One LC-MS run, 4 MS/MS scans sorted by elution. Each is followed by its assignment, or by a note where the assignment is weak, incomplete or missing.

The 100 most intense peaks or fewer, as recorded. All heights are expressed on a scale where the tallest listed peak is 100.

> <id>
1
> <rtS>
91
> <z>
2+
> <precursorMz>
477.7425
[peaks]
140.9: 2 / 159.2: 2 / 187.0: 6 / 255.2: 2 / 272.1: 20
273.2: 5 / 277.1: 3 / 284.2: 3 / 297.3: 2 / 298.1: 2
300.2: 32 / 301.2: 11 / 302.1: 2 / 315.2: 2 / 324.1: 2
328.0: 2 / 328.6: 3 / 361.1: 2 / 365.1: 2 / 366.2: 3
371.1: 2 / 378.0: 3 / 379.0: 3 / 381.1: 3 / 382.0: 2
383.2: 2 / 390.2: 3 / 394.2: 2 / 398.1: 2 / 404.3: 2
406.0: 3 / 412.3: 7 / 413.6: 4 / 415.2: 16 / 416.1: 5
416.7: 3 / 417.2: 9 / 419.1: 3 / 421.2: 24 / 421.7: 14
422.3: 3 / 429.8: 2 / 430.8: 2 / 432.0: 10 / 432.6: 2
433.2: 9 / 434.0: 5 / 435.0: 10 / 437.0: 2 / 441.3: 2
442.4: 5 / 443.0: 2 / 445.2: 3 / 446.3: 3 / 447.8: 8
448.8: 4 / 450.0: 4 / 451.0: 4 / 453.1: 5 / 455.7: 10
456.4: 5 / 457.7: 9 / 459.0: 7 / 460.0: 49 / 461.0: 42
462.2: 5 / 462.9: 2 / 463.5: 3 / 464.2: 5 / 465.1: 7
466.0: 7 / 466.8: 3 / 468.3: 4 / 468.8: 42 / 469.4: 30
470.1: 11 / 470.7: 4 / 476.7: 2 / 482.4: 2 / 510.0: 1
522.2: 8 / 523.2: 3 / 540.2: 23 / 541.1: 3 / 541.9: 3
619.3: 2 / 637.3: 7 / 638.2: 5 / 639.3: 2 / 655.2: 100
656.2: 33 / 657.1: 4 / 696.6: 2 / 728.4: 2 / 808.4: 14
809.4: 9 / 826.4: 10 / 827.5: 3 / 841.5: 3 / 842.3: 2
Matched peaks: 655.2 -> y5 | 468.8 -> p-H2O++ | 656.2 -> y5 isotope | 300.2 -> b2 | 421.2 -> y6++ | 540.2 -> y4 | 272.1 -> a2 | 415.2 -> b3 | 808.4 -> b6 | 809.4 -> b6 isotope | 637.3 -> y5-H2O | 412.3 -> y3 | 416.1 -> b3 isotope | 541.1 -> y4 isotope | 284.2 -> y2 | 841.5 -> y6 | 842.3 -> y6 isotope
Plausible peptides:
1. LWDQQHK - 99%
Calculated mass: 953.4719 Da; Precursor mass error: -1.5 ppm; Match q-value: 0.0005

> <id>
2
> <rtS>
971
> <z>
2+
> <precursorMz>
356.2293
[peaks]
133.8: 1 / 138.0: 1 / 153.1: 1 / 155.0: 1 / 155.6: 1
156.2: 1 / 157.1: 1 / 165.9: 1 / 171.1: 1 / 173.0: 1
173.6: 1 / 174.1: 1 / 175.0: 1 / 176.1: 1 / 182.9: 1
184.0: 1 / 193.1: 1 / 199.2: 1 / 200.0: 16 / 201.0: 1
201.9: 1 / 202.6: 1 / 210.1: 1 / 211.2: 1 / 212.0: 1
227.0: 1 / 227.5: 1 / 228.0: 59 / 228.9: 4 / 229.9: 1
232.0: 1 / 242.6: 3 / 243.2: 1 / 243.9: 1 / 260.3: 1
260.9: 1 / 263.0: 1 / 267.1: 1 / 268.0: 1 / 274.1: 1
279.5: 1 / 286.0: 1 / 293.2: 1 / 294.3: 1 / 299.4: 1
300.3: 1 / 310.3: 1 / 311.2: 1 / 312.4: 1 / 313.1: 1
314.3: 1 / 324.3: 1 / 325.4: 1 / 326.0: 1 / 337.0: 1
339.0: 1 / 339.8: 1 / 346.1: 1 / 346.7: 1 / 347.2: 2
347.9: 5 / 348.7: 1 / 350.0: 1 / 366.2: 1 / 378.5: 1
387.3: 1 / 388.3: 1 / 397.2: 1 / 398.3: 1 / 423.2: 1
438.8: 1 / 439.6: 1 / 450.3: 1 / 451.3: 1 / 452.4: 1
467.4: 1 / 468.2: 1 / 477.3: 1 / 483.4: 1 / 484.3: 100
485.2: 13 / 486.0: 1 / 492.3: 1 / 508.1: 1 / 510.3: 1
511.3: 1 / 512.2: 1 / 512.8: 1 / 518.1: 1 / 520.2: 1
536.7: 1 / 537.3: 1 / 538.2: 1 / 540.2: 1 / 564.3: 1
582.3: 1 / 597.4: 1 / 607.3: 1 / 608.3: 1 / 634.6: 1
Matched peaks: 484.3 -> y4 | 228.0 -> b3 | 200.0 -> a3 | 485.2 -> y4 isotope | 242.6 -> y4++
Plausible peptides:
1. GGIPVLR - 40%
2. none of these - 60%

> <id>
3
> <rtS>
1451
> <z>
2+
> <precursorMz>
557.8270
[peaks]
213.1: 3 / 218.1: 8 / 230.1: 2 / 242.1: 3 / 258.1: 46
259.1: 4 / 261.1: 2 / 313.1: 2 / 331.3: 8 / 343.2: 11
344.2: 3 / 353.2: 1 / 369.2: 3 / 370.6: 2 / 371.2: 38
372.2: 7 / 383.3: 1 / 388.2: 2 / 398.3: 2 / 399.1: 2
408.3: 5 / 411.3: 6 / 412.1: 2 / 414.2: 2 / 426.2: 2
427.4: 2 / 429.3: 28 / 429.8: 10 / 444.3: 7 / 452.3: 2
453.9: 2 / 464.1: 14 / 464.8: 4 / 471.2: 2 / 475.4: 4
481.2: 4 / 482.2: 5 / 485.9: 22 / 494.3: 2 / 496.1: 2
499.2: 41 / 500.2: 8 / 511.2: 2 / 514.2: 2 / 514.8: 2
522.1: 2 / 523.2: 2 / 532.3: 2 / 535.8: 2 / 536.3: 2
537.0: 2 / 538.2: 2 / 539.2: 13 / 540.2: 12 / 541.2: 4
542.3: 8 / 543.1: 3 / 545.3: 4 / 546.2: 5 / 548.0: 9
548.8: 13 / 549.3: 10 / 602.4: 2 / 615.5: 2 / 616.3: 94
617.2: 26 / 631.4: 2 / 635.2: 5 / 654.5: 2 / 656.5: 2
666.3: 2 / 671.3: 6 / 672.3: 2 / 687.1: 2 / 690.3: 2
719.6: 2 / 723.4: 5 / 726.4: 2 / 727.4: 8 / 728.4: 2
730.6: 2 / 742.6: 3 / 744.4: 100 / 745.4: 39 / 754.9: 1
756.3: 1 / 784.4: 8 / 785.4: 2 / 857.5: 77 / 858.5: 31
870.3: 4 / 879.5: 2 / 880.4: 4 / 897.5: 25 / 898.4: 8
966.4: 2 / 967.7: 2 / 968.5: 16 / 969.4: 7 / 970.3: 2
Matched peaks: 744.4 -> y6 | 857.5 -> y7 | 258.1 -> b2 | 745.4 -> y6 isotope | 371.2 -> b3 | 858.5 -> y7 isotope | 429.3 -> y7++ | 968.5 -> b8 | 548.8 -> p-H2O++ | 343.2 -> a3 | 969.4 -> b8 isotope | 372.2 -> b3 isotope | 242.1 -> y2-H2O | 230.1 -> a2
Plausible peptides:
1. EQLIDQKLK - 95%
Calculated mass: 1113.6394 Da; Precursor mass error: +0.1 ppm; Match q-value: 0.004

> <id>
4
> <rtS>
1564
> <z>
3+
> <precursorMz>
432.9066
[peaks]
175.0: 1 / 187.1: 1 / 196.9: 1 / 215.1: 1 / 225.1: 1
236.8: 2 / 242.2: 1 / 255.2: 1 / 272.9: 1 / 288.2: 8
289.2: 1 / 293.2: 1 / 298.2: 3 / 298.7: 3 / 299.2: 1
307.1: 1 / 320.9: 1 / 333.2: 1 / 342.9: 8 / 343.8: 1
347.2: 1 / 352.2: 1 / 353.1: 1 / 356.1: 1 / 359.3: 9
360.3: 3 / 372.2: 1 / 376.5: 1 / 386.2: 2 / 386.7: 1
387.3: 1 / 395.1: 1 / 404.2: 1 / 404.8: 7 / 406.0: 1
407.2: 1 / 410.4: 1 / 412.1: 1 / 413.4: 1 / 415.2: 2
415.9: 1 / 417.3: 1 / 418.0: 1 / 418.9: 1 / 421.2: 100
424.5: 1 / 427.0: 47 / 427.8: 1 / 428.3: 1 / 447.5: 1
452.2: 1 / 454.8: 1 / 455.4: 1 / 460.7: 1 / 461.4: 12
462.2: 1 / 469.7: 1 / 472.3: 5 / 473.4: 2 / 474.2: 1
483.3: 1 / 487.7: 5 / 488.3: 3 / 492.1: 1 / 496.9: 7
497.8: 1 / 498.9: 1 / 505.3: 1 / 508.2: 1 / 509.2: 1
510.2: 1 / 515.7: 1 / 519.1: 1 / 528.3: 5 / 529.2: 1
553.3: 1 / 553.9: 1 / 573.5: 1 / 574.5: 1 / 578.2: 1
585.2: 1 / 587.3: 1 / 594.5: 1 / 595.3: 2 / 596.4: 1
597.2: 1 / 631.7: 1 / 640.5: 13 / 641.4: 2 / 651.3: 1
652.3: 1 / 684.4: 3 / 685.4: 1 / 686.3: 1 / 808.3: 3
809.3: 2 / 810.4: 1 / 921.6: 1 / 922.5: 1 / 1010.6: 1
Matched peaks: 427.0 -> p-H2O+++ | 359.3 -> y3 | 342.9 -> y6++ | 288.2 -> y2 | 528.3 -> y9++ | 472.3 -> y4 | 808.3 -> b7-NH3 | 684.4 -> y6 | 360.3 -> y3 isotope | 386.2 -> y7++ | 809.3 -> b7-NH3 isotope | 685.4 -> y6 isotope
Plausible peptides:
1. QIFHSPDLAIR - 99%
Calculated mass: 1295.6986 Da; Precursor mass error: -0.5 ppm; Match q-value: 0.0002

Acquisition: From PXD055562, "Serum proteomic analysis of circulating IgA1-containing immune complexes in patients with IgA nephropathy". The material is from Homo sapiens. The study asks which serum proteins travel with IgA1 in circulating immune complexes in IgA nephropathy. Serum IgA1 from patients and healthy controls was purified and separated by size exclusion chromatography into three molecular forms: immune complexes, polymeric IgA1 and monomeric IgA1. Each form was proteolytically digested and its proteome profiled by LC-MS. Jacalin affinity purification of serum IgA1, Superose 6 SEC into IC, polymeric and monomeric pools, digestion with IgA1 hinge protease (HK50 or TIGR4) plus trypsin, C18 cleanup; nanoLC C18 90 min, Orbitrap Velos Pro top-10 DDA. Experimental condition: material: blood serum; extract: monomeric IgA1 fraction. Digestion was done with trypsin. What were the spectra measured on? LTQ Orbitrap Velos. Fragment m/z values are accurate only to about 0.5.